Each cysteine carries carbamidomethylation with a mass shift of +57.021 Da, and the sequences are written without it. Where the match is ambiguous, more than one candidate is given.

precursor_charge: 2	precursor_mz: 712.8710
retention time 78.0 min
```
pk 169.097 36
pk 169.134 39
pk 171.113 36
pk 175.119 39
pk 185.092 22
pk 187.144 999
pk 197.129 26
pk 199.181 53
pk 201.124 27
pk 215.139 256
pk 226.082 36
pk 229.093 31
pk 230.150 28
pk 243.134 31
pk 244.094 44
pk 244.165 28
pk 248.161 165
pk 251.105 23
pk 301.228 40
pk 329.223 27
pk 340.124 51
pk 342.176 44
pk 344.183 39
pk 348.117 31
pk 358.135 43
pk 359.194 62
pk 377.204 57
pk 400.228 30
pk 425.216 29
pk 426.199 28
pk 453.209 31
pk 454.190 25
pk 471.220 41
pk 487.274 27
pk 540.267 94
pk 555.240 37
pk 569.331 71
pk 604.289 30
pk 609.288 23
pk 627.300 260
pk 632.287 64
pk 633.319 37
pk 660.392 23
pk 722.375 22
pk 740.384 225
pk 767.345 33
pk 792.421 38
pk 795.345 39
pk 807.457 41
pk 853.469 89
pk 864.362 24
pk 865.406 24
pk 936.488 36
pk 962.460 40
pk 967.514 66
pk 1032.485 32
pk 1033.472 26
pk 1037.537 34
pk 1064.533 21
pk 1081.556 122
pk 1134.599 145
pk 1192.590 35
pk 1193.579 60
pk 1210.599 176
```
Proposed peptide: TLENNLLSYETK (confidence 99%)
Mods: none | Chemical formula: C62H101N15O23 | Calculated monoisotopic mass: 1423.7195 Da | Intensity explained: 72% | Bonds covered: 9 of 11 | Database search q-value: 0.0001 | Source protein: DNA repair protein RAD50 (A0A8R2LWW5) | Residues: 262-273 | Measured neutral mass: 1423.727 Da | Order not shown by the fragments: T1-L2, T11-K12
Peak assignments: 187.144 [a2+] | 197.129 [b2-H2O+] | 201.124 [int. LS] | 215.139 [b2+] | 226.082 [int. EN-H2O] | 229.093 [int. NN] | 230.150 [y2-H2O+] | 243.134 [int. LE] | 244.094 [int. EN] | 248.161 [y2+] | 251.105 [int. SY] | 340.124 [int. ENN-H2O] | 342.176 [int. NNL] | 344.183 [b3+] | 358.135 [int. ENN] | 359.194 [y3-H2O+] | 377.204 [y3+] | 471.220 [int. LENN] | 540.267 [y4+] | 555.240 [b5-NH3+] | 609.288 [y5-H2O+] | 627.300 [y5+] | 722.375 [y6-H2O+] | 740.384 [y6+] | 853.469 [y7+] | 967.514 [y8+] | 1064.533 [y9-NH3+] | 1081.556 [y9+] | 1192.590 [y10-H2O+] | 1193.579 [y10-NH3+] | 1210.599 [y10+]

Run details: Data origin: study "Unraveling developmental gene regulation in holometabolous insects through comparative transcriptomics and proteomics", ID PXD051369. This one is from Bombyx mori. Sample details: material: whole animal; time: egg, freshly laid (white); stage: egg. Cleavage enzyme: trypsin. The instrument in this experiment was Orbitrap Exploris 480; ions were fragmented by HCD.